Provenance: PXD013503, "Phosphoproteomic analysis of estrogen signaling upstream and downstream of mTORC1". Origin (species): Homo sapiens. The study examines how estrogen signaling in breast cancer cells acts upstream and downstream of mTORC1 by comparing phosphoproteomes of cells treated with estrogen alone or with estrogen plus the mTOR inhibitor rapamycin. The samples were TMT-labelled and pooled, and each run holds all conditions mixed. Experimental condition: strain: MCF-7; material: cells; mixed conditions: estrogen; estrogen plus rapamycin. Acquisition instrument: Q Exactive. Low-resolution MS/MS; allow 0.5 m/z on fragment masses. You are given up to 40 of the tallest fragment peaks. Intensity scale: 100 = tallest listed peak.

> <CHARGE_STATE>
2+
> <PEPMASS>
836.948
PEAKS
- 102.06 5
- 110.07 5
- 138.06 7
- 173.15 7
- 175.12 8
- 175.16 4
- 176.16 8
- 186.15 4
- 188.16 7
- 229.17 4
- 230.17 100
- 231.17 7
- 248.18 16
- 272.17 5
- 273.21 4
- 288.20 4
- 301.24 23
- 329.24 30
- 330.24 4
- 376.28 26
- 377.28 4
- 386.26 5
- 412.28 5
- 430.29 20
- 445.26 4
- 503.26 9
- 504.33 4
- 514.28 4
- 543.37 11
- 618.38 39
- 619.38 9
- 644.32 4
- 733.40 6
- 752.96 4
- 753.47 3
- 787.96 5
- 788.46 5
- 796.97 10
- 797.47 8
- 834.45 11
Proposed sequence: (+229.16)-AEMGRADIGRPDR [uncertain, 55%] / (+229.16)-AGRC(+57.02)YFSSARIR [outside chance, 20%]
Identified fragments for the leading candidate: 175.12 (y1) | 272.17 (y2-H2O) | 301.24 (b1) | 412.28 (b2-H2O) | 430.29 (b2) | 543.37 (y4) | 618.38 (b4) | 619.38 (b4 M+1)